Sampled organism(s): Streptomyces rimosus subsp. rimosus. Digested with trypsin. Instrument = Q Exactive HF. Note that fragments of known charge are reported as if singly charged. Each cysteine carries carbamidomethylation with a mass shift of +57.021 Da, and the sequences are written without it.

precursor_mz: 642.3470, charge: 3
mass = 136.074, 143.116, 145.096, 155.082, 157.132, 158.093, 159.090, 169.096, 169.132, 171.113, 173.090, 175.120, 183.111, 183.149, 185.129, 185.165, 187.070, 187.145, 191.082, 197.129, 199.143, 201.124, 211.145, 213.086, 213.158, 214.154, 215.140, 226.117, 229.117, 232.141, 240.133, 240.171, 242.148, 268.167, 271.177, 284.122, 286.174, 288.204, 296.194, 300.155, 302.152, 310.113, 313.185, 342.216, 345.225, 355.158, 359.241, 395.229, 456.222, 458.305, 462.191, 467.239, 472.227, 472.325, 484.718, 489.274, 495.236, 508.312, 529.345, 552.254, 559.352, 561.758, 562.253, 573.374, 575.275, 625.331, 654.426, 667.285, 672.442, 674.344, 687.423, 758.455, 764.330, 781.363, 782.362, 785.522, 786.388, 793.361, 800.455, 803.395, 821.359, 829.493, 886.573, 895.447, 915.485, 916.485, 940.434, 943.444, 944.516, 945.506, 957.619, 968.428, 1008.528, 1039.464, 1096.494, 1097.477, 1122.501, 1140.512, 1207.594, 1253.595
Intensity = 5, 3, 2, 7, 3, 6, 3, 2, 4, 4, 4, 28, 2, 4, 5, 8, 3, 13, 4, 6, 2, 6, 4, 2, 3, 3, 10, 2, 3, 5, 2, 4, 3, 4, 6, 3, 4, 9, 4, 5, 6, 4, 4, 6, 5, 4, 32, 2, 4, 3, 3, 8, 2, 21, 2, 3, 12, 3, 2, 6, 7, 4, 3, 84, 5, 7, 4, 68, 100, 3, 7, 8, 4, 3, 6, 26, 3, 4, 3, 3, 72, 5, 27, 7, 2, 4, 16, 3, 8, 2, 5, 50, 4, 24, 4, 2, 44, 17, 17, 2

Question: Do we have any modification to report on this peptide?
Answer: Yes, namely cyclisation to pyroglutamate on the N-terminus.

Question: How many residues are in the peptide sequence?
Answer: A total of 18 residues.

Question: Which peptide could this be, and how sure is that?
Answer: [-17.0265]-QFVHGDPGFATLVTLALR
Match confidence: confident

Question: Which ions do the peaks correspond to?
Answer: 672.44: y6, 573.37: y5, 821.36: b8, 667.29: b6, 968.43: b9, 1122.50: b11-H2O, 359.24: y3, 175.12: y1, 886.57: y8, 785.52: y7, 1039.46: b10, 472.33: y4, 1140.51: b11, 940.43: a9, 187.15: int TL-CO, 495.24: b4, 215.14: int TL, 288.20: y2, 467.24: a4, 185.17: int LV-CO, 155.08: int PG, 342.22: y3-NH3, 271.18: y2-NH3, 197.13: int TL-H2O, 302.15: int PGF, 201.12: int VT, 552.25: b5, 158.09: y1-NH3, 185.13: int LA, 957.62: y9, 793.36: a8, 561.76: b11-H2O++, 173.09: int AT, 654.43: y6-H2O, 764.33: b7, 310.11: int HGD, 157.13: int LA-CO, 562.25: b11-NH3++, 213.16: int LV, 183.11: int VT-H2O, 213.09: int DP, 145.10: int AT-CO, 484.72: b9++, 1253.60: b12